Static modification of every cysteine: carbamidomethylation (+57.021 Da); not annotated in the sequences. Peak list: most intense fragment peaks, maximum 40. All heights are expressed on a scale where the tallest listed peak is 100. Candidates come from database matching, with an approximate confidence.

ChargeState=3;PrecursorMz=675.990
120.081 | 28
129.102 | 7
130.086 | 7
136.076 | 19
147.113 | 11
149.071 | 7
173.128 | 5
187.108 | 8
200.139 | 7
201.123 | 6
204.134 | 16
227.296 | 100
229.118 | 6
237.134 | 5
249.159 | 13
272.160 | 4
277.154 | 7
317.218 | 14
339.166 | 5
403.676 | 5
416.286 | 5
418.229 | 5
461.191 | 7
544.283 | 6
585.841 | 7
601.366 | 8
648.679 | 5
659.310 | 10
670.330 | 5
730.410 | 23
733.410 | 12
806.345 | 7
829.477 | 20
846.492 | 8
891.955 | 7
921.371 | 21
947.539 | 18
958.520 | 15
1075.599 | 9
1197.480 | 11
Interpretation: SRSNVDM[Oxidation]DFEVENAVLGK
Confidence: confident, 99%
Modifications: oxidation on M7
Chemical formula: C84H136N24O32S
Calculated mass: 2024.9473 Da
Matched intensity: 49%
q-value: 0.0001
Protein's organism: Homo sapiens
Observed mass: 2024.948 Da
Residues the ladder does not order: S1-V5, N13-A14
Ions assigned: {"F immonium": 120.081, "y1-H2O": 129.102, "y1-NH3": 130.086, "y1": 147.113, "y2-NH3": 187.108, "int. EV-CO": 201.123, "y2": 204.134, "int. EV": 229.118, "y3": 317.218, "b7²⁺": 403.676, "y4": 416.286, "b8²⁺": 461.191, "b5": 544.283, "y6": 601.366, "b6": 659.310, "y7": 730.410, "b7": 806.345, "y8": 829.477, "b8": 921.371, "y9": 958.520, "b10": 1197.480}

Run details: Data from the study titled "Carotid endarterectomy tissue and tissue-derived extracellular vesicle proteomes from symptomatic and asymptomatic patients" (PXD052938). The material is from Homo sapiens. For digestion, trypsin was used. Measured on Orbitrap Exploris 480 (HCD).